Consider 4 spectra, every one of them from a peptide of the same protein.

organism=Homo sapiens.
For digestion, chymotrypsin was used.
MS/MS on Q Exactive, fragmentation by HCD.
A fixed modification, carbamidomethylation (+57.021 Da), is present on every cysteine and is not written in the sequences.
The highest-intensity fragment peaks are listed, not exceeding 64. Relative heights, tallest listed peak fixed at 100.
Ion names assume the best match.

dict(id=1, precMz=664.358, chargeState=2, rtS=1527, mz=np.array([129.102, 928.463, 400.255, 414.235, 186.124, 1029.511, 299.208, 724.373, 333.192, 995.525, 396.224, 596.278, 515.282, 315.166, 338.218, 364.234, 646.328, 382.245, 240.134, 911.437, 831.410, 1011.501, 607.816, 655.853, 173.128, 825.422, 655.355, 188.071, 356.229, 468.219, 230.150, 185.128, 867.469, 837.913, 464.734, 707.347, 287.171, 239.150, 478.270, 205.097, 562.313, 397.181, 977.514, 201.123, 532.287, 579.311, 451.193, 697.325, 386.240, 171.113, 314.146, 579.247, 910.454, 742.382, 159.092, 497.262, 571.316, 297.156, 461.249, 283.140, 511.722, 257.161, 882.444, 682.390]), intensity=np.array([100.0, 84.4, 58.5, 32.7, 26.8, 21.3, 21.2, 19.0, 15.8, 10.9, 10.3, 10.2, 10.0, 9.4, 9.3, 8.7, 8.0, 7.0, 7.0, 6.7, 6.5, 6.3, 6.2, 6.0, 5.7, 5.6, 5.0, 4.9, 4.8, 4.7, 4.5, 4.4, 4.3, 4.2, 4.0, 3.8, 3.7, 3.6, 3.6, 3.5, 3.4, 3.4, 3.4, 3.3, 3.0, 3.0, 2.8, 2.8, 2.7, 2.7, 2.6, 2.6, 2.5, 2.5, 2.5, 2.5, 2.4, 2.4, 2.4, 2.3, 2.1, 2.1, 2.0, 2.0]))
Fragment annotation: 205.097 [y1 +W] | 333.192 [y2 +K] | 461.249 [y3 +Q] | 532.287 [y4 +A] | 646.328 [y5 +N] | 831.410 [y7 +GQ] | 928.463 [y8 +P] | 464.734 [y8 2+] | 1029.511 [y9 +T] | 579.311 [y10 2+ +K] | 607.816 [y11 2+ +G] | 171.113 [b2 +LG] | 299.208 [b3 +K] | 400.255 [b4 +T] | 682.390 [b7 +PGQ] | 867.469 [b9 +NA] | 995.525 [b10 +Q] | 562.313 [b11 2+ +K] | 911.437 [y8-NH3] | 1011.501 [y9-H2O] | 382.245 [b4-H2O] | 977.514 [b10-H2O] | 655.355 [precursor-H2O 2+] | 186.124 [int. GK] | 230.150 [int. KT] | 257.161 [int. QK] | 283.140 [int. PGQ] | 287.171 [int. GKT] | 314.146 [int. QNA] | 397.181 [int. PGQN] | 468.219 [int. PGQNA] | 596.278 [int. PGQNAQ] | 159.092 [imm. W] | 655.853 [precursor-H2O 2+ isotope]
Leading candidate: LGKTPGQNAQKW 0.99

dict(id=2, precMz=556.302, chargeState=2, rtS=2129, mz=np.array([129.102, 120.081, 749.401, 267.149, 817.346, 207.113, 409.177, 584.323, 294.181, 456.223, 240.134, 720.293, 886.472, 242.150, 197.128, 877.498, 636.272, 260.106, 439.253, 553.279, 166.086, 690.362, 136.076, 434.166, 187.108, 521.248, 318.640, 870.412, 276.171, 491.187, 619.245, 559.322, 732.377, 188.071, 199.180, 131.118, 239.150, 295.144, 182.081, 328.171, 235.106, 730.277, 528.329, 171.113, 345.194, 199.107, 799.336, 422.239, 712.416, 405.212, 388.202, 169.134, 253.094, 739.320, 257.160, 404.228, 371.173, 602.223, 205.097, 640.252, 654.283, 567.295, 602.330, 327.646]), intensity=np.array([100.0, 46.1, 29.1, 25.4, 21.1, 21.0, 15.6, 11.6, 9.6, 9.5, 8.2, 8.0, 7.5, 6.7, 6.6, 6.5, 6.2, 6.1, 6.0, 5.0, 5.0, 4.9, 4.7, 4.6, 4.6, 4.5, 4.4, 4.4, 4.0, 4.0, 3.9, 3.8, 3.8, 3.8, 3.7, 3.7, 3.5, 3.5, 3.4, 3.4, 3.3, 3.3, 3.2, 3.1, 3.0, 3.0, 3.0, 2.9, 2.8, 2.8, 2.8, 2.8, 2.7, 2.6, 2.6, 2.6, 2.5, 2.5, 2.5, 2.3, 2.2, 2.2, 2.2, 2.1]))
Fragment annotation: 166.086 [y1 +F] | 294.181 [y2 +K] | 422.239 [y3 +Q] | 553.279 [y4 +M] | 749.401 [y6 +PV] | 877.498 [y7 +K] | 439.253 [y7 2+] | 235.106 [b2 +SF] | 559.322 [b5 +KPV] | 690.362 [b6 +M] | 276.171 [y2-H2O] | 404.228 [y3-H2O] | 405.212 [y3-NH3] | 732.377 [y6-NH3] | 345.194 [b3-H2O] | 207.113 [a2] | 328.171 [int. PVM] | 388.202 [int. MQK] | 584.323 [int. PVMQK] | 120.081 [imm. F]
Leading candidate: SFKPVMQKF 0.99

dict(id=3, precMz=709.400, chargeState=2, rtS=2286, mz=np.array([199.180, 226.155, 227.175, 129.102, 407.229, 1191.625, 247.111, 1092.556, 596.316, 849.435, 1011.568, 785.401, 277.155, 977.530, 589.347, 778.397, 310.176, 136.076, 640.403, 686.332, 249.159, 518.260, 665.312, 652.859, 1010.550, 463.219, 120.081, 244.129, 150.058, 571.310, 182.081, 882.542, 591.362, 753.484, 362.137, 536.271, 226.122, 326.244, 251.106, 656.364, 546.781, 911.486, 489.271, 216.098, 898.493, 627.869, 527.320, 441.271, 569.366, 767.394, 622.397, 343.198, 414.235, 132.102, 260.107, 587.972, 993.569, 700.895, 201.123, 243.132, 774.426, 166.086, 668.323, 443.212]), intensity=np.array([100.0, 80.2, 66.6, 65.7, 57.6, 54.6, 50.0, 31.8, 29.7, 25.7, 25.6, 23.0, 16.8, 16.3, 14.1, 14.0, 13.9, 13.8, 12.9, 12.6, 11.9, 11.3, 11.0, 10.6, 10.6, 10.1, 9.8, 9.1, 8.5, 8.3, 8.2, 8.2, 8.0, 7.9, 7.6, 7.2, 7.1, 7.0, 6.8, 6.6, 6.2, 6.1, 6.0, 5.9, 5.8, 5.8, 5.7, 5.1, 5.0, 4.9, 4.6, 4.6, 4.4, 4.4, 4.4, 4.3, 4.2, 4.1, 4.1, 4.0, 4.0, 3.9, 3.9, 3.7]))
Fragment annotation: 182.081 [y1 +Y] | 310.176 [y2 +K] | 407.229 [y3 +P] | 536.271 [y4 +E] | 665.312 [y5 +E] | 778.397 [y6 +L] | 849.435 [y7 +A] | 977.530 [y8 +K] | 489.271 [y8 2+] | 1092.556 [y9 +D] | 546.781 [y9 2+] | 1191.625 [y10 +V] | 596.316 [y10 2+] | 652.859 [y11 2+ +I] | 227.175 [b2 +LI] | 326.244 [b3 +V] | 441.271 [b4 +D] | 569.366 [b5 +K] | 640.403 [b6 +A] | 753.484 [b7 +L] | 1011.568 [b9 +EE] | 518.260 [y4-H2O] | 622.397 [b6-H2O] | 993.569 [b9-H2O] | 199.180 [a2] | 226.155 [int. PK] | 243.132 [int. LE] | 244.129 [int. DK] | 343.198 [int. VDK] | 414.235 [int. VDKA] | 443.212 [int. ALEE] | 136.076 [imm. Y]
Leading candidate: LIVDKALEEPKY 0.99

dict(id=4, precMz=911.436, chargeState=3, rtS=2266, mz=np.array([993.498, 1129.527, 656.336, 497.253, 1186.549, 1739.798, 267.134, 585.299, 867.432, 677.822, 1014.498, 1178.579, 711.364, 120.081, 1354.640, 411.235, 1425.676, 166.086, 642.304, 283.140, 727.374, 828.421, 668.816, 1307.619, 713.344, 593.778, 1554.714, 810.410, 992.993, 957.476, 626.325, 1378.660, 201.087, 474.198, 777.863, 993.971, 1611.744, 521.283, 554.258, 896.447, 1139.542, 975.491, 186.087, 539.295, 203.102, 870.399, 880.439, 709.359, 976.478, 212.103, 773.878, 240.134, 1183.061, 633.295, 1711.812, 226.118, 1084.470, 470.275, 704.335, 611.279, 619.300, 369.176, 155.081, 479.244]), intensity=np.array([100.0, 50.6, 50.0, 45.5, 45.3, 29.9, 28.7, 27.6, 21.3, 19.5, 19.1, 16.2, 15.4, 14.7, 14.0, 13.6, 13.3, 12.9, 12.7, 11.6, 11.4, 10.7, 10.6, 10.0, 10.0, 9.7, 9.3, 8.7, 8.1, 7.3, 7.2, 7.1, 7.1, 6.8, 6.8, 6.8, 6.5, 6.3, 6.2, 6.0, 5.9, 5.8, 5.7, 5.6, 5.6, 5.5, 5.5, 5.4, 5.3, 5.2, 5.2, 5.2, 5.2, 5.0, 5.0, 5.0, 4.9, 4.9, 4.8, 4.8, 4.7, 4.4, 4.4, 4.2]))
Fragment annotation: 166.086 [y1 +F] | 267.134 [y2 +T] | 711.364 [y6] | 896.447 [y8 +GQ] | 993.498 [y9 +P] | 497.253 [y9 2+] | 1178.579 [y11 +GQ] | 1307.619 [y12 +E] | 1378.660 [y13 +A] | 773.878 [y15 2+ +PA] | 470.275 [b4] | 585.299 [b5 +D] | 656.336 [b6 +A] | 867.432 [b8 +PN] | 1014.498 [b9 +F] | 1129.527 [b10 +D] | 1186.549 [b11 +G] | 593.778 [b11 2+] | 642.304 [b12 2+ +P] | 1354.640 [b13 +A] | 677.822 [b13 2+] | 1425.676 [b14 +A] | 713.344 [b14 2+] | 1554.714 [b15 +E] | 777.863 [b15 2+] | 1611.744 [b16 +G] | 1739.798 [b17 +Q] | 870.399 [b17 2+] | 1139.542 [b22 2+] | 1183.061 [b23 2+ +S] | 975.491 [y9-H2O] | 976.478 [y9-NH3] | 633.295 [b12-H2O 2+] | 668.816 [b13-H2O 2+] | 704.335 [b14-H2O 2+] | 1711.812 [a17] | 155.081 [int. GP] | 186.087 [int. GQ] | 201.087 [int. AE] | 203.102 [int. TT] | 212.103 [int. PN] | 226.118 [int. QP] | 240.134 [int. PAA] | 283.140 [int. APN] | 369.176 [int. PAAE] | 411.235 [int. PGQK] | 474.198 [int. PNFD] | 539.295 [int. PGQKQ] | 554.258 [int. PAAEGQ] | 626.325 [int. PGQKQS] | 120.081 [imm. F]
Leading candidate: RLAEDAPNFDGPAAEGQPGQKQSTTF 0.99

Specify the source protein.
Eukaryotic translation initiation factor 4 gamma 2 (EIF4G2, P78344).

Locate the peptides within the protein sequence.
LGKTPGQNAQKW (39-50), LIVDKALEEPKY (117-128), RLAEDAPNFDGPAAEGQPGQKQSTTF (138-163), SFKPVMQKF (811-819).

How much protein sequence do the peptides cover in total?
Sequence coverage: 59/907 residues, 7%.